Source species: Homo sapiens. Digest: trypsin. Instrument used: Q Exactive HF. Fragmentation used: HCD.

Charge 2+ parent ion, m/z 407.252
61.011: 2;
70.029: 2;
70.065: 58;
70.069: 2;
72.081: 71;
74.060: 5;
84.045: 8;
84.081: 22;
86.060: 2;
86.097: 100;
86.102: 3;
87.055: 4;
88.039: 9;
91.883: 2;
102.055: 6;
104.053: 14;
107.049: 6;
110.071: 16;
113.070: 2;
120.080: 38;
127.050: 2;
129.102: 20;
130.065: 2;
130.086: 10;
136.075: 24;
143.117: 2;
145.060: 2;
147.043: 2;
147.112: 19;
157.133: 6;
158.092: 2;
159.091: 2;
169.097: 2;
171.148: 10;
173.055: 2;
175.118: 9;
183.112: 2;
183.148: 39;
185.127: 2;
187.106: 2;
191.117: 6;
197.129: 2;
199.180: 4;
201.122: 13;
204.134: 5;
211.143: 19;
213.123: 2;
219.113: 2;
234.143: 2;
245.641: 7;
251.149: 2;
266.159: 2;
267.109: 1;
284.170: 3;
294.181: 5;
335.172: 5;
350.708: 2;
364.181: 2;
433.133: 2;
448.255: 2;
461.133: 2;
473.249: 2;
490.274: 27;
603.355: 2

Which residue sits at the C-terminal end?
Arginine, i.e. R.

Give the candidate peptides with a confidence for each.
LPLPAFR
Posterior probability: 85%
Close rivals: none of these (15%)

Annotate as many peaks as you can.
175.118 -> y1; 490.274 -> y4; 245.641 -> y4(2+); 603.355 -> y5; 350.708 -> y6(2+); 211.143 -> b2; 158.092 -> y1-NH3; 473.249 -> y4-NH3; 183.148 -> a2; 169.097 -> internal PA; 191.117 -> internal AF-CO; 219.113 -> internal AF; 70.065 -> imm(P); 86.097 -> imm(L/I); 120.080 -> imm(F)

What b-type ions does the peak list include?
b2.